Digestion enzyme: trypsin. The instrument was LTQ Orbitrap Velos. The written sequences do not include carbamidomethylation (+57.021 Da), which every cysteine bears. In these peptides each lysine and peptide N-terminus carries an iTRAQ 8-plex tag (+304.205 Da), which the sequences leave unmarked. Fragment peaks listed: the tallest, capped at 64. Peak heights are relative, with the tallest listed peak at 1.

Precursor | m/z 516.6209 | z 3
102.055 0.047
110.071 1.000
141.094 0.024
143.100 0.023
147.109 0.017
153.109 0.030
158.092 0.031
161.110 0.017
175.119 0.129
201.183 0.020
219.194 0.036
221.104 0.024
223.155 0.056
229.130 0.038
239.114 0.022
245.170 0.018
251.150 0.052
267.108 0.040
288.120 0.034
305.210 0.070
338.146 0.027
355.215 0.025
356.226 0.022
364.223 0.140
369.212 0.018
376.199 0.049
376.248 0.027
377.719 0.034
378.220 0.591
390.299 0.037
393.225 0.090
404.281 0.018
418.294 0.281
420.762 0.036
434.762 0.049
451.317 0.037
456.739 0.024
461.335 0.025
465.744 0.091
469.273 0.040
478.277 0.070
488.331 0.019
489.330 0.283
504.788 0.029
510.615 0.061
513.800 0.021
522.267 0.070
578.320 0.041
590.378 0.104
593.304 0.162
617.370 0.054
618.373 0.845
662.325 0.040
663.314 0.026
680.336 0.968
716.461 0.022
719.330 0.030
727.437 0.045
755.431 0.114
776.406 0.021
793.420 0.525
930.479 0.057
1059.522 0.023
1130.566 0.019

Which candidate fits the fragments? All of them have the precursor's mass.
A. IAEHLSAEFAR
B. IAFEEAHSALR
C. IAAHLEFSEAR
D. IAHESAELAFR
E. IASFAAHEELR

The answer is IAEHLSAEFAR, option A.

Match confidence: 0.99
Identified fragments: Imm-H 110.07, y6 680.34, b3 618.37, b4^2 378.22, y7 793.42, b2 489.33, b1 418.29, y5 593.30, y1 175.12, b4 755.43, a3 590.38, y8^2 465.74, y3 393.23, tag ion 305.21, y4 522.27, b6^2 478.28, precursor-H2O^3 510.62, y8 930.48, HL-CO internal 223.16, HL internal 251.15, y3-NH3 376.20, b5^2 434.76, Imm-E 102.06, a4 727.44, b8^2 578.32, b6-H2O^2 469.27, y6-H2O 662.33, EH internal 267.11, y2-NH3 229.13, a1 390.30, SAE internal 288.12, y1-NH3 158.09, b7-H2O^2 504.79, AEH internal 338.15, y6-NH3 663.31, a2 461.34, y8-H2O^2 456.74, y9 1059.52, EH-CO internal 239.11, b7^2 513.80, y10 1130.57, b4-H2O^2 369.21